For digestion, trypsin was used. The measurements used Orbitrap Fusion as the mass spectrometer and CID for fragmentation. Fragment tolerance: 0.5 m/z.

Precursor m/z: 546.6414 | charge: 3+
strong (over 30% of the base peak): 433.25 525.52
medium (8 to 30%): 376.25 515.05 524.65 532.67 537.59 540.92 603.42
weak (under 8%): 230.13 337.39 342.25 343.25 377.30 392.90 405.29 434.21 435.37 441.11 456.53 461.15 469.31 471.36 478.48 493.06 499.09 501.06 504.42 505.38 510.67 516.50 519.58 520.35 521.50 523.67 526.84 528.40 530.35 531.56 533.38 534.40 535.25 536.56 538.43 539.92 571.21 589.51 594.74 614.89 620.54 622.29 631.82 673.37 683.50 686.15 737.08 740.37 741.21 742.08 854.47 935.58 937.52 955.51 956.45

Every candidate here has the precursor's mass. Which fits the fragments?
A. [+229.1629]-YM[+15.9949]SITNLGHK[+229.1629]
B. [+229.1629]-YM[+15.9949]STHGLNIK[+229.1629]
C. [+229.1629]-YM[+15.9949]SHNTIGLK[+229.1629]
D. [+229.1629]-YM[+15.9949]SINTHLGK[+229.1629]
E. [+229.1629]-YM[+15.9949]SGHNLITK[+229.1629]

D, i.e. [+229.1629]-YM[+15.9949]SINTHLGK[+229.1629]. Series b and y, matched ions: 8 for A, 6 for B, 4 for C, 11 for D and 6 for E.

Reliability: 99%
What each peak is: 376.25 [y1+], 377.30 [y1+ isotope], 433.25 [y2+], 434.21 [y2+ isotope], 537.59 [b7-H2O++], 603.42 [b8++], 683.50 [y4+], 740.37 [b4+], 854.47 [b5+], 955.51 [b6+], 956.45 [b6+ isotope]